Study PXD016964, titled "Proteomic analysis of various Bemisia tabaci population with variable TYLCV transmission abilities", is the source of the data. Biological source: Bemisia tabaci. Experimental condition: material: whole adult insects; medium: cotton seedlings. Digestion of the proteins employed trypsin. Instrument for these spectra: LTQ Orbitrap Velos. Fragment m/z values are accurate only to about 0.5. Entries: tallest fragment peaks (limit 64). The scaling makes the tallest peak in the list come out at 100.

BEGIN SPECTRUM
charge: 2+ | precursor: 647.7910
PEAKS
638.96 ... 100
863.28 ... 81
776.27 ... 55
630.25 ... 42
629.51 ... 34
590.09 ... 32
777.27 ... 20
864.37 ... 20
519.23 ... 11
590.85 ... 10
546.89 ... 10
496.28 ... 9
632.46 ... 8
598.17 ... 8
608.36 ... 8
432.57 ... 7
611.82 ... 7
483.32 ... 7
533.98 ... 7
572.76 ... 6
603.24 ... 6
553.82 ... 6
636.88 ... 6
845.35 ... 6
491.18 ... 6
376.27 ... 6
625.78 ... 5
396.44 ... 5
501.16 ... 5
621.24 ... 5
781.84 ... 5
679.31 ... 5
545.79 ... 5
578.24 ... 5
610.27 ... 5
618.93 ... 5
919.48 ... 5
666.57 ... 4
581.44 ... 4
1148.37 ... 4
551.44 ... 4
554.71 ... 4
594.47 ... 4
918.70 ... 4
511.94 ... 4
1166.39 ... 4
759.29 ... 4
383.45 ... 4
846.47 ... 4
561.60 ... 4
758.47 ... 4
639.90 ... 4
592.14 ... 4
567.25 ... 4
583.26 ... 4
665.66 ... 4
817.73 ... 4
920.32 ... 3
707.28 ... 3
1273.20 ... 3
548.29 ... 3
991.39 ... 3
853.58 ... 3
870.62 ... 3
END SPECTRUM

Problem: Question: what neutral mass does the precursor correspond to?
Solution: 1293.567 Da, calculated as (m/z − 1.00728) × 2.

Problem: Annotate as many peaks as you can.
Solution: 376.27: y3 +NDK, 578.24: y5 +SD, 679.31: y6 +T, 776.27: y7 +P, 863.28: y8 +S, 991.39: y9 +K, 496.28: y9++, 546.89: y10++ +T, 590.09: y11++ +S, 519.23: b5, 919.48: b9, 1148.37: b11 +ND, 759.29: y7-NH3, 845.35: y8-H2O, 501.16: b5-H2O, 598.17: b6-H2O, 638.96: precursor-H2O++, 777.27: y7 13C, 864.37: y8 13C

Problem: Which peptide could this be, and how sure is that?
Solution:
#1 DSTKSPTSDNDK, probability 99%

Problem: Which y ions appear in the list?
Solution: y3, y5, y6, y7, y8, y9, y10 and y11.

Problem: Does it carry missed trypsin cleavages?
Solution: 1; cleavage was missed after K4.